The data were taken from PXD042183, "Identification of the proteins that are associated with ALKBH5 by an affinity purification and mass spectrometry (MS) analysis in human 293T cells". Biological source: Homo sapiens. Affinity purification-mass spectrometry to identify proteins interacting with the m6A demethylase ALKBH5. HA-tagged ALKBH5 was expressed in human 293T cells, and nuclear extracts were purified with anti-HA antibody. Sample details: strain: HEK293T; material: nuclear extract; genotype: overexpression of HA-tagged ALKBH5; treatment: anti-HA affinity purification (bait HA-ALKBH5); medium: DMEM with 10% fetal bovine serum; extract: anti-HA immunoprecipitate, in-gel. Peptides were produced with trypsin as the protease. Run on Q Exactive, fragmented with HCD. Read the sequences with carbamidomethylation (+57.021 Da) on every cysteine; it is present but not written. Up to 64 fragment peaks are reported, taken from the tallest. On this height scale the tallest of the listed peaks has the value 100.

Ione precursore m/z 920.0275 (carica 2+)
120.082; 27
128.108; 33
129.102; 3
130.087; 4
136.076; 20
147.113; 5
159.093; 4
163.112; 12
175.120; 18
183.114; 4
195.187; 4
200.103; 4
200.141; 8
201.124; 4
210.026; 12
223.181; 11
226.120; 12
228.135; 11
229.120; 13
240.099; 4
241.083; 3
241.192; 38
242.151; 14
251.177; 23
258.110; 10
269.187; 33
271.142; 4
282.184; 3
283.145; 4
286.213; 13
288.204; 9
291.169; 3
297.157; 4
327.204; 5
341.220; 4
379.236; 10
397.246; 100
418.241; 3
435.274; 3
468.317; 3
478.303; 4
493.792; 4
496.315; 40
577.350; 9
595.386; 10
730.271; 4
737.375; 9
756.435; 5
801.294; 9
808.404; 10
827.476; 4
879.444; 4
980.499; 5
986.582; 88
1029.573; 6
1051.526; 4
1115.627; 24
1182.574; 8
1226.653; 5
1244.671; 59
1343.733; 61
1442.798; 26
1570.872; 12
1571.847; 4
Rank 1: (+42.01)-LLQVVEEPQALAAFLR (confidence 85%); something else (confidence 15%)
Modifications: acetylation on the N-terminus
Theoretical neutral mass: 1838.0302 Da
Precursor error: +5.6 ppm
Intensity explained: 79%
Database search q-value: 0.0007
From protein: Glutamate-rich WD repeat-containing protein 1 (GRWD1, Q9BQ67)
Position in protein: 183-198
Species: Homo sapiens
Measured neutral mass: 1838.040 Da
Stretches of unproven order: L1-L2, P8-L11
Fragment matches: y_1 (175.12); y_2 (288.20); y_3 (435.27); y_5 (577.35); y_9 (986.58); y_9^2 (493.79); y_10 (1115.63); y_11 (1244.67); y_12 (1343.73); y_13 (1442.80); y_14 (1570.87); b_2 (269.19); b_3 (397.25); b_4 (496.32); b_5 (595.39); y_3-NH3 (418.24); y_11-H2O (1226.65); b_2-H2O (251.18); b_3-H2O (379.24); b_4-H2O (478.30); a_1 (128.11); a_2 (241.19); a_4 (468.32); int(QA) (200.10); int(QV-CO) (200.14); int(VE-CO) (201.12); int(PQ) (226.12); int(QV) (228.14); int(VE) (229.12); int(LQ) (242.15); int(PQA) (297.16); int(QVV) (327.20); int(LQV) (341.22); imm F (120.08)